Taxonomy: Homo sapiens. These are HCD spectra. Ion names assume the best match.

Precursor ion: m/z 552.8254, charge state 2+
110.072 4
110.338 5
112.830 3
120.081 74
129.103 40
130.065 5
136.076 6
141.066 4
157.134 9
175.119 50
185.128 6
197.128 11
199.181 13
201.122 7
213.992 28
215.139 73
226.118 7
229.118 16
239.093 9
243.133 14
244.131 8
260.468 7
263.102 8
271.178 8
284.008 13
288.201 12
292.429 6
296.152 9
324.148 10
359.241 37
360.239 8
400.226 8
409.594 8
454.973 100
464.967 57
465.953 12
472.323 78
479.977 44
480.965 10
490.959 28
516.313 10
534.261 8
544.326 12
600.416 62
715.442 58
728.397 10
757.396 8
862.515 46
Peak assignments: y1 +R = 175.119, y2 +L = 288.201, y3 +A = 359.241, y4 +L = 472.323, y5 +K = 600.416, y6 +D = 715.442, y7 +F = 862.515, b2 +EL = 243.133, y2-17 = 271.178, b6-18 = 728.397, b7-18(2+) = 400.226, a2 = 215.139, internal-LA-28 = 157.134, internal-LA = 185.128, internal-DK = 244.131, internal-FD = 263.102, imm F = 120.081
Candidate: ELFDKLALR, 99%
PTMs: none
Chemical formula: C51H85N13O14
Monoisotopic mass: 1103.6339 Da
Share of listed intensity explained: 52%
Protein's organism: Homo sapiens
Observed mass: 1103.636 Da